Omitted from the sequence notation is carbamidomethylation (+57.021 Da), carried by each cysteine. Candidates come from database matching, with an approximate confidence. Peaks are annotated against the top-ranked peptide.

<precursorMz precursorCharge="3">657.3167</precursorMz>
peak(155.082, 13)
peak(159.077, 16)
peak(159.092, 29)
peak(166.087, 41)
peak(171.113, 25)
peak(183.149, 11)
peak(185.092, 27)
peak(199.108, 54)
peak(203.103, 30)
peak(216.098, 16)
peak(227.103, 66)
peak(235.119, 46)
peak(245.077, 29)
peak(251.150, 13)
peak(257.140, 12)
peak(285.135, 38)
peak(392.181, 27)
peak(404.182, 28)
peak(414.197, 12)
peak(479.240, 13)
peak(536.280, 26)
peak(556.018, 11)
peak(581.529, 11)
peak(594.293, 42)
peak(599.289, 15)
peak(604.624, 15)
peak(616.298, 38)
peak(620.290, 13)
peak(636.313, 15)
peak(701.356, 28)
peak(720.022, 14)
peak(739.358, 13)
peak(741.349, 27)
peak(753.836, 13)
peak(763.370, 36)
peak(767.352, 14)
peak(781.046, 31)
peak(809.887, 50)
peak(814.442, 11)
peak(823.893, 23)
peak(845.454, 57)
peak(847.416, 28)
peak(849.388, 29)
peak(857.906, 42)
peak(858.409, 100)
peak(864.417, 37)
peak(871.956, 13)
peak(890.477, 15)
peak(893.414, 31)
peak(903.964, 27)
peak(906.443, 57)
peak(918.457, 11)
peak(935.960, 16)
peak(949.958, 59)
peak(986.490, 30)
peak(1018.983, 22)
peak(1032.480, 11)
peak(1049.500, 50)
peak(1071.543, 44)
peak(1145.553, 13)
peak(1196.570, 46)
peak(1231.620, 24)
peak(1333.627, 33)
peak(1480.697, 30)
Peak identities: y(1) at 166.087; y(3) at 392.181; y(6) at 763.370; y(7) at 864.417; y(9) at 1049.500; y(10) at 1196.570; y(11) at 1333.627; y(12) at 1480.697; y(14)^2+ at 857.906; y(15)^2+ at 906.443; y(15)^3+ at 604.624; b(2) at 159.077; b(13)^2+ at 739.358; y(9)-17 at 1032.480; y(14)-17^2+ at 849.388; internal PPHF at 479.240; internal PPHFH at 616.298
Best hit: SAPPHFHFGQTNRTPEF
Confidence: very strong, 99%
Molecular formula: C90H124N26O25; Theoretical neutral mass: 1968.9231 Da; Precursor error: +2.6 ppm; Matched intensity: 29%; Bond coverage: 11 of 16; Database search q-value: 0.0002; Source protein: Elongation factor 1-gamma (Eef1g, Q9D8N0); Location: 33-49; Protein's organism: Mus musculus; Neutral mass: 1968.928 Da; Stretches of unproven order: S1-A2, P4-H5, G9-Q10, N12-R13, P15-E16

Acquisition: The experiment did not involve protease digestion of the sample. Instrument = Q Exactive.